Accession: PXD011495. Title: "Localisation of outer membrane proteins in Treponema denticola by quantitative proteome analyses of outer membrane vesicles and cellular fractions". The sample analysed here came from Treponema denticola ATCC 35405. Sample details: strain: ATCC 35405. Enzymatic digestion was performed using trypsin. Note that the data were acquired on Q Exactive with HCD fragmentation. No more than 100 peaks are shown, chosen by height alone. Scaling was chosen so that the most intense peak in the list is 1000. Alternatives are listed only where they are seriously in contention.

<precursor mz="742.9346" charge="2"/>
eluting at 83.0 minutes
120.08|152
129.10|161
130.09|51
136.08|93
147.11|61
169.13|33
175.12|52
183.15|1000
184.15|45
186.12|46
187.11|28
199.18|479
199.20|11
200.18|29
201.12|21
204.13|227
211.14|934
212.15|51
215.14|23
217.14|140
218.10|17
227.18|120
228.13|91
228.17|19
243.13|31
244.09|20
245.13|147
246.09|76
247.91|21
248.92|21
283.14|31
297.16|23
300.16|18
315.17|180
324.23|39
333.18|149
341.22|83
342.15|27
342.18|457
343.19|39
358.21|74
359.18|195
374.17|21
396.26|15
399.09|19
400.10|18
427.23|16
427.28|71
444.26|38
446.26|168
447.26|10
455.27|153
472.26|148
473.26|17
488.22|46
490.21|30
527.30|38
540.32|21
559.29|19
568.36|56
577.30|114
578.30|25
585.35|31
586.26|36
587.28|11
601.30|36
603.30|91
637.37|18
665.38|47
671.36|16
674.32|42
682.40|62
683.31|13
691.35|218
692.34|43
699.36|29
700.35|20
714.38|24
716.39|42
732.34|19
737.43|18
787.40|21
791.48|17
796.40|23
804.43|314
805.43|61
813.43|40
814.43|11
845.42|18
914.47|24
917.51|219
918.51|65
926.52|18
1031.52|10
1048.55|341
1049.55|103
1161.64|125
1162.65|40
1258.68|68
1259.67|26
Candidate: LIPLMILNMLEGK 99%
Modifications: none; Precursor error: +2.7 ppm; Share of listed intensity explained: 54%; From protein: dTDP-glucose 4,6-dehydratase (rfbB, Q73MR6); Location: 208-220; Taxon: Treponema denticola; Order taken from the database: none
Peak labels: 129.10 y(1)-H2O; 130.09 y(1)-NH3; 147.11 y(1); 186.12 y(2)-H2O; 187.11 y(2)-NH3; 199.18 a(2); 200.18 a(2) isotope; 204.13 y(2); 227.18 b(2); 300.16 int. LEG; 315.17 y(3)-H2O; 324.23 b(3); 333.18 y(3); 341.22 int. ILN; 342.18 int. PLM; 343.19 int. PLM isotope; 358.21 int. LMI; 359.18 int. LNM; 374.17 int. MLE; 446.26 y(4); 447.26 y(4) isotope; 472.26 int. MILN; 473.26 int. MILN isotope; 488.22 int. NMLE; 559.29 y(5)-H2O; 568.36 b(5); 577.30 y(5); 578.30 y(5) isotope; 674.32 y(6)-NH3; 682.40 int. PLMILN; 691.35 y(6); 692.34 y(6) isotope; 787.40 y(7)-NH3; 804.43 y(7); 805.43 y(7) isotope; 917.51 y(8); 918.51 y(8) isotope; 1031.52 y(9)-NH3; 1048.55 y(9); 1049.55 y(9) isotope; 1161.64 y(10); 1162.65 y(10) isotope; 1258.68 y(11)